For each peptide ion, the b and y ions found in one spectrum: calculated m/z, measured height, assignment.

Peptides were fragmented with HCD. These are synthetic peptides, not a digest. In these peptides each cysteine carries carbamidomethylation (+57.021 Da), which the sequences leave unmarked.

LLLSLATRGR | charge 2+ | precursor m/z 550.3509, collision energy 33
> 175.119 (int. 14) <y1+>
> 227.175 (int. 100) <b2+>
> 232.140 (int. 11) <y2+>
> 280.667 (int. 2) <y5++>
> 337.209 (int. 6) <y6++>
> 340.259 (int. 12) <b3+>
> 380.725 (int. 15) <y7++>
> 388.242 (int. 2) <y3+>
> 427.292 (int. 9) <b4+>
> 437.267 (int. 66) <y8++>
> 489.289 (int. 8) <y4+>
> 493.809 (int. 46) <y9++>
> 540.376 (int. 2) <b5+>
> 560.326 (int. 22) <y5+>
> 673.410 (int. 11) <y6+>
> 760.442 (int. 30) <y7+>
> 868.561 (int. 3) <b8+>
> 873.526 (int. 25) <y8+>
> 925.583 (int. 4) <b9+>
> 986.611 (int. 2) <y9+>

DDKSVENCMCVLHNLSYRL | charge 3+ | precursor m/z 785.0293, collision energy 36
> 132.102 (int. 6) <y1+>
> 231.061 (int. 7) <b2+>
> 288.203 (int. 8) <y2+>
> 359.156 (int. 18) <b3+>
> 394.675 (int. 2) <b7++>
> 446.188 (int. 35) <b4+>
> 451.266 (int. 9) <y3+>
> 451.746 (int. 37) <y7++>
> 474.690 (int. 8) <b8++>
> 508.288 (int. 7) <y8++>
> 538.298 (int. 45) <y4+>
> 545.257 (int. 11) <b5+>
> 557.822 (int. 3) <y9++>
> 637.837 (int. 9) <y10++>
> 651.382 (int. 33) <y5+>
> 674.299 (int. 8) <b6+>
> 703.358 (int. 12) <y11++>
> 765.425 (int. 86) <y6+>
> 783.373 (int. 20) <y12++>
> 788.342 (int. 5) <b7+>
> 840.394 (int. 25) <y13++>
> 851.853 (int. 3) <b14++>
> 902.484 (int. 100) <y7+>
> 904.916 (int. 23) <y14++>
> 948.373 (int. 5) <b8+>
> 954.450 (int. 17) <y15++>
> 997.966 (int. 25) <y16++>
> 1015.568 (int. 50) <y8+>
> 1114.637 (int. 17) <y9+>
> 1274.667 (int. 17) <y10+>
> 1405.708 (int. 3) <y11+>

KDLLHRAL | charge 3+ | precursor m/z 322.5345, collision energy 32
> 132.102 (int. 3) <y1+>
> 203.139 (int. 2) <y2+>
> 244.129 (int. 3) <b2+>
> 248.653 (int. 28) <y4++>
> 305.195 (int. 15) <y5++>
> 357.213 (int. 5) <b3+>
> 359.240 (int. 30) <y3+>
> 361.737 (int. 2) <y6++>
> 419.251 (int. 4) <y7++>
> 496.299 (int. 100) <y4+>
> 609.383 (int. 48) <y5+>